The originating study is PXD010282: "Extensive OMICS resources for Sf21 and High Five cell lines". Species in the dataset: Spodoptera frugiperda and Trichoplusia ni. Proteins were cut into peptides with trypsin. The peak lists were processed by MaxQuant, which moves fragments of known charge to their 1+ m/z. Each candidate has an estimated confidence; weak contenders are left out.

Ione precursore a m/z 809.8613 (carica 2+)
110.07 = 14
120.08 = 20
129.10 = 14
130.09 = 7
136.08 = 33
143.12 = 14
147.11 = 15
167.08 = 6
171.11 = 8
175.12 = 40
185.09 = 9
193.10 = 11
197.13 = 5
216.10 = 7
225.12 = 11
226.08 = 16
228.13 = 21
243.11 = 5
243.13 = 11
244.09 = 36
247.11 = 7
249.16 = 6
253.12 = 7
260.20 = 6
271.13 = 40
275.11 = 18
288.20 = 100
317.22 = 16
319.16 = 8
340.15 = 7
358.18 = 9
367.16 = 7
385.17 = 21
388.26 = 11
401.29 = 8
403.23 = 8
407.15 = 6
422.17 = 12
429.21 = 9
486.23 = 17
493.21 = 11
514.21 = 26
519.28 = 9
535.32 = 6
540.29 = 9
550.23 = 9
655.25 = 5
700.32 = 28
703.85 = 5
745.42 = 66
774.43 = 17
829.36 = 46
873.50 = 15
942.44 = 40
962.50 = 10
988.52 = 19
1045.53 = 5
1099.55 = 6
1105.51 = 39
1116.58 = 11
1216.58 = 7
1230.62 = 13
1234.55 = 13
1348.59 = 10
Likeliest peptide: (fo)-EINEYIEC(cam)HDIR
Match confidence: 0.80
Alternatives: anything else (0.20)
Fragment assignments: immonium H = 110.07; immonium Y = 136.08; y1 = 175.12; int NE-CO = 216.10; int NE-H2O = 226.08; int IN = 228.13; a2 = 243.13; int NE = 244.09; b2-H2O = 253.12; b2 = 271.13; y2 = 288.20; b3-H2O = 367.16; b3 = 385.17; y3 = 403.23; int NEY = 407.15; b4 = 514.21; y4 = 540.29; y5 = 700.32; y6 = 829.36; y7 = 942.44; y8 = 1105.51; y9 = 1234.55; y10 = 1348.59